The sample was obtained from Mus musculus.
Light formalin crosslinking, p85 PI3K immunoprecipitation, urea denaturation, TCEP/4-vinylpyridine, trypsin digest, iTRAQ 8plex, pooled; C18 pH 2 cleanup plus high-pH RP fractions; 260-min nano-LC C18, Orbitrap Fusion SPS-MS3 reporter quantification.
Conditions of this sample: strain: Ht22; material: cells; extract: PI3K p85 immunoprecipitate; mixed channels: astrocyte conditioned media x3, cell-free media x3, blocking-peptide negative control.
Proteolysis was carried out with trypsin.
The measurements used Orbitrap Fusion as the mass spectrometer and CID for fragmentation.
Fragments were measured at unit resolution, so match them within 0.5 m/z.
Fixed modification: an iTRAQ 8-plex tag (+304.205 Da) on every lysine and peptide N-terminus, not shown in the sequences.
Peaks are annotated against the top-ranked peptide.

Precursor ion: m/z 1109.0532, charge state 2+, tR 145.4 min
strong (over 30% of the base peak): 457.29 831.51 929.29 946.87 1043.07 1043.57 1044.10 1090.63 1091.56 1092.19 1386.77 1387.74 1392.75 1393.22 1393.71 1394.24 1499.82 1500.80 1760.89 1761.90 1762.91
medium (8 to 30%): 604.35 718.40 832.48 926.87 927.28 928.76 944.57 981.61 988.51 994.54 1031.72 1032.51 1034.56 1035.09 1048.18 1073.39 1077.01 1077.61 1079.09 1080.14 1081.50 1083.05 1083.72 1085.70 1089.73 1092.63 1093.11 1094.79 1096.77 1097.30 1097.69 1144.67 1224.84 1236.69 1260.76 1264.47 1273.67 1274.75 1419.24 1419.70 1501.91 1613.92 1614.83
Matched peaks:
ion	m/z
b(12)	1760.89
b(12) iso1	1761.90
b(9)	1386.77
y(4)	457.29
b(10)	1499.82
b(9) iso1	1387.74
b(10) iso1	1500.80
y(7)	831.51
b(8)	1273.67
y(8)	944.57
y(6)	718.40
b(11) iso1	1614.83
y(5)	604.35
b(11)	1613.92
b(7)	1144.67
b(6)	981.61
y(7) iso1	832.48
y(10)	1236.69
b(8) iso1	1274.75
Interpretation: DQQSAFYEILNM(ox)PNLN
Estimated confidence: good
Also possible: -
Chemical formula: C90[13C]7H149N24[15N]O32S
Theoretical neutral mass: 2216.0726 Da
Precursor error: +8.7 ppm
Protein match: Immunoglobulin G-binding protein A (spa, P38507)
Protein positions: 103-118
Organism: Staphylococcus aureus
Residues whose order the peaks leave open: D1-F6, P13-N16